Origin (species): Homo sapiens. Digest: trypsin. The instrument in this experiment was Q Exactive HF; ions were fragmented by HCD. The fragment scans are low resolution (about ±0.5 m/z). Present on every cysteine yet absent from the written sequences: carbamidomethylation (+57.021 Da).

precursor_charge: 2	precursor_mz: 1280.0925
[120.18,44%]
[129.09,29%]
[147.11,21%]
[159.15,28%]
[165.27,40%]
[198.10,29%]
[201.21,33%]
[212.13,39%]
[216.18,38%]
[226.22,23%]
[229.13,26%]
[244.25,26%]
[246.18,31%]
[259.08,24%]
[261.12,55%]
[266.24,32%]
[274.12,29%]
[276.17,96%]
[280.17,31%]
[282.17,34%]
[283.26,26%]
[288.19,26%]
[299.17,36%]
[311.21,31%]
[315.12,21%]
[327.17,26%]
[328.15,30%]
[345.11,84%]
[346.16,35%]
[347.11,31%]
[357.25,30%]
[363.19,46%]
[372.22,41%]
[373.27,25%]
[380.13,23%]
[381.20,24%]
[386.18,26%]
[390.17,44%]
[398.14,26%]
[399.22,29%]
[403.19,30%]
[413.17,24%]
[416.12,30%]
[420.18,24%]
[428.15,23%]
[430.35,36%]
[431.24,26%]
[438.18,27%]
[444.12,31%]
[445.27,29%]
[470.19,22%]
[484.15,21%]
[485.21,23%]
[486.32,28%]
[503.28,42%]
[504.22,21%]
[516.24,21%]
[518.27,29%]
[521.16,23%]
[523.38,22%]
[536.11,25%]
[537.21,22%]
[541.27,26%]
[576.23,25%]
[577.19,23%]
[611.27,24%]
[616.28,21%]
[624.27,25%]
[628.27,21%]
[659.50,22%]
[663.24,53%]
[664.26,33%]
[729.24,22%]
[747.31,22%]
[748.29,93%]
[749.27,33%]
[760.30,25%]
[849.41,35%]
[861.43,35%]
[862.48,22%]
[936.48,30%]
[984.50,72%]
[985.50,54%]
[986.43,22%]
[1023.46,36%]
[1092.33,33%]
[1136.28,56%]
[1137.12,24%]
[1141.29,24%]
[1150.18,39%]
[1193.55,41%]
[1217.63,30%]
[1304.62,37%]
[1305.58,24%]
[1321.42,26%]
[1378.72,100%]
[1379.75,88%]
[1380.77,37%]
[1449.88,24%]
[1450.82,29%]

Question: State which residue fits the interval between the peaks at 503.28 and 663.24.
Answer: It works out to 159.96, which fits cysteine (C) with carbamidomethylation (residue mass 160.03).

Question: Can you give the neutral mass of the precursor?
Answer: The expression (m/z − 1.00728) × 2 evaluates to 2558.170 Da.

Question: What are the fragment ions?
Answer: 147.11 -> y1+; 261.12 -> y2+; 390.17 -> y3+; 503.28 -> y4+; 663.24 -> y5+; 849.41 -> y6+; 936.48 -> y7+; 1023.46 -> y8+; 1193.55 -> y10+; 276.17 -> b2+; 363.19 -> b3+; 129.09 -> y1-H2O+; 259.08 -> b2-NH3+; 345.11 -> b3-H2O+; 444.12 -> b4-H2O+; 760.30 -> b7-H2O+; 159.15 -> immonium W

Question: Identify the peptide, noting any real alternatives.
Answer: FQSVTNTMESIQGLSSWCIENK (99%)

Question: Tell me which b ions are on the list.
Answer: b2 and b3.

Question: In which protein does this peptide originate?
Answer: Regulation of nuclear pre-mRNA domain-containing protein 2 (RPRD2, Q5VT52), residues 31 to 52.

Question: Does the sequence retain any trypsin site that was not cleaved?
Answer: None present.

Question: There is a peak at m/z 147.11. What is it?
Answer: The ion y1+ gives the peak at m/z 147.11; it corresponds to the last residue (K), charge 1+.